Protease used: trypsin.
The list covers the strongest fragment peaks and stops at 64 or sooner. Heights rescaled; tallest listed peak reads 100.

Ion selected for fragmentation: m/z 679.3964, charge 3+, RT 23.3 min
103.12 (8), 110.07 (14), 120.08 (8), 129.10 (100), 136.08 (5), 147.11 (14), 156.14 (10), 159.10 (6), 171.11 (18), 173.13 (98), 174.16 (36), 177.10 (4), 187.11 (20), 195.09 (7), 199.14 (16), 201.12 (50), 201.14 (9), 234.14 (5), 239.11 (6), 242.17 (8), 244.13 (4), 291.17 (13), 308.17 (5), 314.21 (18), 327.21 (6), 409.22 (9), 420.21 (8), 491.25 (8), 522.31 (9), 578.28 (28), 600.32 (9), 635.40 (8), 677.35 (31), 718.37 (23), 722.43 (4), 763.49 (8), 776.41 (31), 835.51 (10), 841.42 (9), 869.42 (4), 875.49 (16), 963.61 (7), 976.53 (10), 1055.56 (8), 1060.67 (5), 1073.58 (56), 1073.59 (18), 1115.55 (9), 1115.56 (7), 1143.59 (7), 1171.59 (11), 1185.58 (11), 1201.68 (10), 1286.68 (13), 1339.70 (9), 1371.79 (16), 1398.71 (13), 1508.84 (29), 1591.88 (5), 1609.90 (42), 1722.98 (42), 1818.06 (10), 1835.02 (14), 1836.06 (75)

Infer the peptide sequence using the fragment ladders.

The precursor at m/z 679.3964 with charge 3+ has a neutral mass of 2035.167 Da.

With water plus a proton (19.018) as the starting point, the y ladder from the C-terminus reads:
y2 234.14: +215.12 = a gap that could be K + S
y3 291.17: +57.03 = G
y4 420.21: +129.04 = E
y5 491.25: +71.04 = A
y6 578.28: +87.03 = S
y7 677.35: +99.07 = V
y8 776.41: +99.06 = V
y9 875.49: +99.08 = V
y10 976.53: +101.04 = T
y11 1073.58: +97.05 = P
y12 1201.68: +128.10 = K
y14 1371.79: +170.11 = a gap that could be A + V, or G + L/I
y15 1508.84: +137.05 = H
y16 1609.90: +101.06 = T
y17 1722.98: +113.08 = L/I
y18 1836.06: +113.08 = L/I
Delta (MH+ - last y): 200.11 = a gap that could be L/I + S, or T + V

b-ion series, N-terminus onward, starting at 1.007 (a proton):
b2 201.12: +200.11 = a gap that could be L/I + S, or T + V
b3 314.21: +113.09 = L/I
b(n) 722.43: +408.22 = a gap (residues unknown)
b(n) 835.51: +113.08 = L/I
b(n) 963.61: +128.10 = K
b(n) 1060.67: +97.06 = P

From b 722.43, y 1371.79 and the neutral mass: 57.04 = G

These steps get as far as <gap 200.11>LLTHGLKPTVVVSAEG<gap 215.12>, leaving the gaps open. Leu and Ile weigh the same, so both are written L.

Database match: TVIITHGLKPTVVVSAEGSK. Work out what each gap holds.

The gap of 200.11 is TV, calculated 200.116.
The gap of 215.12 is SK, calculated 215.127.
Peptide mass: 2035.168 Da (calculated).

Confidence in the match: 99%
Peak identities:
imm H: 110.07
y1-H2O+: 129.10
a2+: 173.13
internal VS: 187.11
internal HG: 195.09
b2+: 201.12
y2+: 234.14
internal TH: 239.11
y3+: 291.17
internal HGL: 308.17
b3+: 314.21
internal ITHG: 409.22
y4+: 420.21
y5+: 491.25
y6+: 578.28
y7+: 677.35
b7+: 722.43
y8+: 776.41
b8+: 835.51
y9+: 875.49
b9+: 963.61
y10+: 976.53
b10+: 1060.67
y11+: 1073.58
y12+: 1201.68
y14+: 1371.79
y15+: 1508.84
y16-H2O+: 1591.88
y16+: 1609.90
y17+: 1722.98
y18-H2O+: 1818.06
y18+: 1836.06